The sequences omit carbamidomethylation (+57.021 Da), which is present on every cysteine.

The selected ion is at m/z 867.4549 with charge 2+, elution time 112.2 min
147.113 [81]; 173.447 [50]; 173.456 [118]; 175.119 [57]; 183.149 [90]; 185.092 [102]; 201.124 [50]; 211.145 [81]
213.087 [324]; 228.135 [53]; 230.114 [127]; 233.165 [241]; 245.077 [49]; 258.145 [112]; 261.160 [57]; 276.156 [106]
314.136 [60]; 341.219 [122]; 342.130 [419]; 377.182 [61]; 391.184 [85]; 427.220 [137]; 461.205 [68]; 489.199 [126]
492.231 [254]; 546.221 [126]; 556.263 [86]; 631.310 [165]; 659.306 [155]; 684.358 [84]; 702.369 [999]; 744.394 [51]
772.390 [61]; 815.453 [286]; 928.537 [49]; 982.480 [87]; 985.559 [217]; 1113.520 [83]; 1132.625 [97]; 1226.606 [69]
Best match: FLPDEFGIIPITDEK, almost certain
Molecular formula: C82H124N16O25; Matched intensity: 77%; Neutral mass: 1732.895 Da
Fragment annotation:
147.113 [81] y1; 173.447 [50] unassigned; 173.456 [118] unassigned; 175.119 [57] unassigned; 183.149 [90] internal LP-CO; 185.092 [102] internal PD-CO; 201.124 [50] unassigned; 211.145 [81] internal LP
213.087 [324] internal PD; 228.135 [53] unassigned; 230.114 [127] unassigned; 233.165 [241] a2; 245.077 [49] internal DE; 258.145 [112] y2-H2O; 261.160 [57] b2; 276.156 [106] y2
314.136 [60] unassigned; 341.219 [122] unassigned; 342.130 [419] internal PDE; 377.182 [61] unassigned; 391.184 [85] y3; 427.220 [137] internal PITD; 461.205 [68] unassigned; 489.199 [126] internal PDEF
492.231 [254] y4; 546.221 [126] internal PDEFG; 556.263 [86] internal PITDE; 631.310 [165] unassigned; 659.306 [155] internal PDEFGI; 684.358 [84] y6-H2O; 702.369 [999] y6; 744.394 [51] unassigned
772.390 [61] unassigned; 815.453 [286] y7; 928.537 [49] y8; 982.480 [87] unassigned; 985.559 [217] y9; 1113.520 [83] unassigned; 1132.625 [97] y10; 1226.606 [69] unassigned

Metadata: The sample under study is from Fusobacterium nucleatum subsp. nucleatum ATCC 23726. The sample: strain: ATCC 23726; material: cells; genome: NZ_CP028109.1. enzyme=trypsin. Spectra were recorded on Orbitrap Fusion using HCD fragmentation.